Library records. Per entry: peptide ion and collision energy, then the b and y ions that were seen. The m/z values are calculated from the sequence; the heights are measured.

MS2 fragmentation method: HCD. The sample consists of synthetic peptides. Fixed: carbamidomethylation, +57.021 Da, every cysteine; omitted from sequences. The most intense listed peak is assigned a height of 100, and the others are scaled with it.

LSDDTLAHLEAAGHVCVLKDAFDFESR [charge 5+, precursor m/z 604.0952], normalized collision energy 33
175.12	21	y1+
201.12	96	b2+
262.15	74	y2+
269.63	6	y4++
316.15	21	b3+
391.19	25	y3+
400.68	4	y6++
538.26	92	y4+
557.76	16	y9++
574.95	14	y14+++
593.95	6	y15+++
614.30	11	y10++
647.82	20	b13++
653.29	100	y5+
663.84	10	y11++
684.33	12	y18+++
743.85	36	y12++
767.71	51	y20+++
791.39	36	y21+++
793.39	41	y13++
800.36	57	y6+
829.08	10	y22+++
862.76	11	y23+++
871.39	34	y7+
895.43	20	b17++
901.11	17	y24+++
961.46	14	y17++
986.42	42	y8+
1025.99	16	y18++
1082.53	20	y19++
1114.52	21	y9+

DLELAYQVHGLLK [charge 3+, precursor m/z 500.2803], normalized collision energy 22
147.11	3	y1+
229.12	33	b2+
260.20	1	y2+
358.16	17	b3+
373.28	1	y3+
397.75	3	y7++
430.30	3	y4+
471.24	3	b4+
479.28	20	y8++
514.80	41	y9++
542.28	2	b5+
567.36	4	y5+
571.34	61	y10++
635.86	100	y11++
666.43	3	y6+
692.40	1	y12++
794.49	4	y7+
957.55	3	y8+
1028.59	2	y9+

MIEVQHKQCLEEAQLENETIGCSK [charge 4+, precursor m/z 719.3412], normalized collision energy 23
147.11	4	y1+
234.14	11	y2+
245.13	10	b2+
282.64	3	y5++
374.17	6	b3+
394.18	9	y3+
451.20	78	y4+
454.71	5	y8++
532.92	4	b13+++
564.28	48	y5+
575.61	23	b14+++
575.77	5	y10++
613.30	6	b15+++
634.32	5	b10++
639.80	3	y11++
656.32	5	b16+++
665.33	72	y6+
694.33	5	b17+++
698.84	9	b11++
737.35	31	b18+++
738.36	17	b6+
763.36	13	b12++
771.03	4	b19+++
794.37	24	y7+
798.88	28	b13++
862.91	100	b14++
908.41	65	y8+
919.45	50	b15++
983.97	38	b16++
1037.46	19	y9+
1040.99	9	b17++
1105.51	7	b18++
1150.54	4	y10+
1156.04	3	b19++

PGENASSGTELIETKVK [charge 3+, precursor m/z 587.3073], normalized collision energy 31
147.11	26	y1+
155.08	19	b2+
246.18	11	y2+
284.12	13	b3+
359.23	16	y6++
374.28	11	y3+
398.17	12	b4+
415.77	13	y7++
469.20	22	b5+
475.32	42	y4+
480.29	8	y8++
530.82	7	y9++
556.24	13	b6+
602.84	7	y11++
604.37	100	y5+
643.27	5	b7+
646.36	15	y12++
681.88	6	y13++
700.29	11	b8+
717.45	100	y6+
738.90	12	y14++
803.42	8	y15++
807.40	20	b16++
830.53	46	y7+
831.93	22	y16++
930.38	56	b10+
959.58	22	y8+
1043.46	24	b11+

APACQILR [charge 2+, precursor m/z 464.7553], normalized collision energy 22
169.10	12	b2+
175.12	5	y1+
240.13	6	b3+
288.20	4	y2+
345.19	2	y5++
380.71	6	y6++
400.16	2	b4+
401.29	3	y3+
429.24	100	y7++
528.22	1	b5+
529.35	6	y4+
641.31	2	b6+
689.38	10	y5+
754.39	3	b7+
760.41	23	y6+
857.47	3	y7+

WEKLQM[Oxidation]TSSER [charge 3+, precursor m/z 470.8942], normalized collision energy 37
175.12	54	y1+
304.16	10	y2+
316.13	5	b2+
391.19	47	y3+
427.69	2	y7++
444.22	3	b3+
478.23	100	y4+
548.28	7	y9++
557.31	11	b4+
579.27	79	y5+
612.80	3	y10++
685.37	2	b5+
726.31	21	y6+
854.37	16	y7+
967.45	14	y8+

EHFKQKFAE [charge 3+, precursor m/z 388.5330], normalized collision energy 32
148.06	100	y1+
219.10	16	y2+
267.11	52	b2+
375.71	5	y6++
414.18	15	b3+
449.25	5	y7++
494.26	13	y4+
508.77	4	b8++
517.77	4	y8++
542.27	2	b4+
622.32	5	y5+
670.33	5	b5+
750.41	17	y6+

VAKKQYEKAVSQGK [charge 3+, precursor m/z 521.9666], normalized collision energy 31
147.11	16	y1+
171.11	21	b2+
204.13	18	y2+
359.22	11	y7++
359.72	7	b6++
419.22	23	y4+
424.24	8	b7++
488.28	45	b8++
505.27	7	y9++
518.29	30	y5+
523.80	29	b9++
569.30	20	y10++
573.34	6	b10++
589.33	57	y6+
633.35	80	y11++
680.88	7	b12++
697.39	100	y12++
709.39	16	b13++
717.43	17	y7+
718.42	21	b6+
732.91	83	y13++
846.47	6	y8+
847.47	15	b7+